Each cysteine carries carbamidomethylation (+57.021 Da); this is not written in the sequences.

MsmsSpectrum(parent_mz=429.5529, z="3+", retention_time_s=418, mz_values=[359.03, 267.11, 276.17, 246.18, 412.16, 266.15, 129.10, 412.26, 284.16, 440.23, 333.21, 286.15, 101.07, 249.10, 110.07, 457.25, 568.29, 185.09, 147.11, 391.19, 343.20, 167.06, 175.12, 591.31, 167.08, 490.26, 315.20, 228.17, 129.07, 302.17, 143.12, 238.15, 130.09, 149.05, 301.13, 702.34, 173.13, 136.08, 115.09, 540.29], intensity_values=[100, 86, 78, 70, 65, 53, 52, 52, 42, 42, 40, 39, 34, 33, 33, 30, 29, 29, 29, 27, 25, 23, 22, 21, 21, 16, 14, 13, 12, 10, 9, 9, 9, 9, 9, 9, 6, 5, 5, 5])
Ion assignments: 101.07 -> imm Q, 175.12 -> y1, 276.17 -> y2, 286.15 -> b2, 391.19 -> y3, 440.23 -> b4, 490.26 -> y4, 540.29 -> a5, 568.29 -> b5, 591.31 -> y5, 702.34 -> y6-NH3
Assignment: REPGQQTVN(+0.98)TR
Posterior probability: 99%
Elemental formula: C51H87N19O20 | Calculated monoisotopic mass: 1285.6375 Da | Bond coverage: 8 of 10 | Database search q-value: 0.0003 | Organism: Myxococcus xanthus | Order taken from the database: R1-E2, P3-G4

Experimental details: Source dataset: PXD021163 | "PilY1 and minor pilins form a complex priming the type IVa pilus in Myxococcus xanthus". organism=Myxococcus xanthus DK 1622. Sample conditions: strain: DK1622 derivative. Proteolysis: trypsin. Data were collected on Q Exactive.